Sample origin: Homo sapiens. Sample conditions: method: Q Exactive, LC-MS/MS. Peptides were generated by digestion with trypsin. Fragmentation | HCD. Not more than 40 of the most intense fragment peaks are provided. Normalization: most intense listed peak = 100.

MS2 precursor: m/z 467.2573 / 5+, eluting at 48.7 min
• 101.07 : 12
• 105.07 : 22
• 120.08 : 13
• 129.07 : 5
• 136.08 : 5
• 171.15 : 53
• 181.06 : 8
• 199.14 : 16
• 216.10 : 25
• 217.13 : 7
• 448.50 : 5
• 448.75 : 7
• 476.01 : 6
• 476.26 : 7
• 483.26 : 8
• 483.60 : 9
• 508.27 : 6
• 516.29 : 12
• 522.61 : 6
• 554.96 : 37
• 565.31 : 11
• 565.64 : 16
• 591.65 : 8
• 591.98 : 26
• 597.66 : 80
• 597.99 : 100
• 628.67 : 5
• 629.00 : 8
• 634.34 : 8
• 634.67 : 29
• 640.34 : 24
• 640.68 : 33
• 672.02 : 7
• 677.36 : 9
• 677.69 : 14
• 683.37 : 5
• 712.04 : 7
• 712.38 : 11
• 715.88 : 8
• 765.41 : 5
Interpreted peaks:
y12^3 483.26
y13^3 516.29
y14^3 565.31
y15^3 597.66
y16^3 640.34
y18^3 712.04
b2 199.14
b17^3 634.34
b18^3 677.36
y12-NH3^2 715.88
y13-NH3^2 765.41
a2 171.15
int(VGYR) 476.26
imm. Q 101.07
imm. F 120.08
imm. Y 136.08
y12^3 isotope 483.60
y14^3 isotope 565.64
y15^3 isotope 597.99
y16^3 isotope 640.68
b18^3 isotope 677.69
y18^3 isotope 712.38
Assignment: VVSQQPFVGYRGPRELSERK
Confidence: fairly confident
Close rivals: none in contention
Monoisotopic mass: 2331.2448 Da
Intensity explained: 68%
From protein: Long-chain fatty acid transport protein 5 (SLC27A5, Q9Y2P5)
Species: Homo sapiens
Neutral mass: 2331.250 Da